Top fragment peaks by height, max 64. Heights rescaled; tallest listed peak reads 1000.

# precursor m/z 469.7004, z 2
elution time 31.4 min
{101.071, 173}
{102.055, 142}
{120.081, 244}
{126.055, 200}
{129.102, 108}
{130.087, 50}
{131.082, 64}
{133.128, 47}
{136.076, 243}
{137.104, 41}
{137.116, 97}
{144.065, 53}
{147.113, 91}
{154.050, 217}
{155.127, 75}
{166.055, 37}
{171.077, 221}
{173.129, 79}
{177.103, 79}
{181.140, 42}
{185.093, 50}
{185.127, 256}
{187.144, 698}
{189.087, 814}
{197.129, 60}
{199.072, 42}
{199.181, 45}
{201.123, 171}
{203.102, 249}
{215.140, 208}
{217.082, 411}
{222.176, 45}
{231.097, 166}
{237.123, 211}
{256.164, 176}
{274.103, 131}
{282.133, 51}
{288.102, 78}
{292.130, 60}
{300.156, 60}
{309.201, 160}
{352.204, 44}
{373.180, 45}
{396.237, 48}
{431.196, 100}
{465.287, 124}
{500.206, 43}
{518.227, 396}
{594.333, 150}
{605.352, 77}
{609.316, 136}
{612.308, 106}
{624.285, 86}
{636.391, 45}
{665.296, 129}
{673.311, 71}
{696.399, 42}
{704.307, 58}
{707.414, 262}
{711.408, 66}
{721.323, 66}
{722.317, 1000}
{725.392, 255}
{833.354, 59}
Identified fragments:
y1	185.13
y2	300.16
y3	431.20
y4	518.23
y5	665.30
y6	722.32
b2	217.08
b3	274.10
y6-H2O	704.31
y7-H2O	833.35
b2-H2O	199.07
a2	189.09
int. GFS	292.13
imm E	102.06
imm F	120.08
Possible sequences:
1) SEGFSMDR(+10) | confident, 99%
Error: +2.5 ppm
Share of listed intensity explained: 40%
Cleavages seen: 6 of 7
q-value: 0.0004
Species: Homo sapiens
Precursor neutral mass: 937.386 Da
Order not shown by the fragments: S1-E2

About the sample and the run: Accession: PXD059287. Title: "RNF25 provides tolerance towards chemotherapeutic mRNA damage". Sampled organism(s): Homo sapiens. Experimental condition: strain: HAP1; material: cells; dose: 5 µM; time: 4 hours; extract: diGly (ubiquitin remnant) peptide enrichment. The peptides come from proteins digested with trypsin. The fragmentation method was HCD, and the measurements were made on Q Exactive Plus.